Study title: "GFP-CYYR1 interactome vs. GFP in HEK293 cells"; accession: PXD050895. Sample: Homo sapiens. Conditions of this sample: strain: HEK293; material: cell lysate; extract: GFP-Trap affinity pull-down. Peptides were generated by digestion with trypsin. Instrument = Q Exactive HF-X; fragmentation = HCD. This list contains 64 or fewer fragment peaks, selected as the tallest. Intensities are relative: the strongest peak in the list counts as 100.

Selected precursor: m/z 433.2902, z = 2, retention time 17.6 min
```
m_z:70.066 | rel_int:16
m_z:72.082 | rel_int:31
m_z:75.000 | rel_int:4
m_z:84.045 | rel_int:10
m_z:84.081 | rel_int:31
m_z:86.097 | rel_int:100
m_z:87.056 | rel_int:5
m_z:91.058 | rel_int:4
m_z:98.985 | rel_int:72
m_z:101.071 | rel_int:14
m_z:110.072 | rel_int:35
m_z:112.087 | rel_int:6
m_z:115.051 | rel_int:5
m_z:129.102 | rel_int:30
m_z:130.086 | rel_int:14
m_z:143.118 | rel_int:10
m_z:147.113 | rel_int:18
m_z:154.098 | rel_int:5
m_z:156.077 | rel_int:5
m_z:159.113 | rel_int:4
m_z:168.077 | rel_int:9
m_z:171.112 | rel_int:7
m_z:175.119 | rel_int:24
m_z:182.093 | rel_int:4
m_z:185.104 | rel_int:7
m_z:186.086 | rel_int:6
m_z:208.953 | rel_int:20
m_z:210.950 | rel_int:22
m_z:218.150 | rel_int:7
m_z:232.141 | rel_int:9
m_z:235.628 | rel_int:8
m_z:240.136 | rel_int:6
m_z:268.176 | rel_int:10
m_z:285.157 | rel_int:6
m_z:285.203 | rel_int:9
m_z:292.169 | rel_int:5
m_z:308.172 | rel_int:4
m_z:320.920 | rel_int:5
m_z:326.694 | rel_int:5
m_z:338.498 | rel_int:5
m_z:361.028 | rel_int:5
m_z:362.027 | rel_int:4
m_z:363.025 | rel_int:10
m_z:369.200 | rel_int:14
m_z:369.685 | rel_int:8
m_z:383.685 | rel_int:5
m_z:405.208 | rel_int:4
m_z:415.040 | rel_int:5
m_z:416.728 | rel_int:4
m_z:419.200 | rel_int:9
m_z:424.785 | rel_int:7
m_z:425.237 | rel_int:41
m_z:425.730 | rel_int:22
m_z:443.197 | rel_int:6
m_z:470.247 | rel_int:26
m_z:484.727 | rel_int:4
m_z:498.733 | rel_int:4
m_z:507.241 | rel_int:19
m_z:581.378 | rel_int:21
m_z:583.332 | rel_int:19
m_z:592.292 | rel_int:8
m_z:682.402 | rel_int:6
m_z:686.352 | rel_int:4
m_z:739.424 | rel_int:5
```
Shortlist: not identified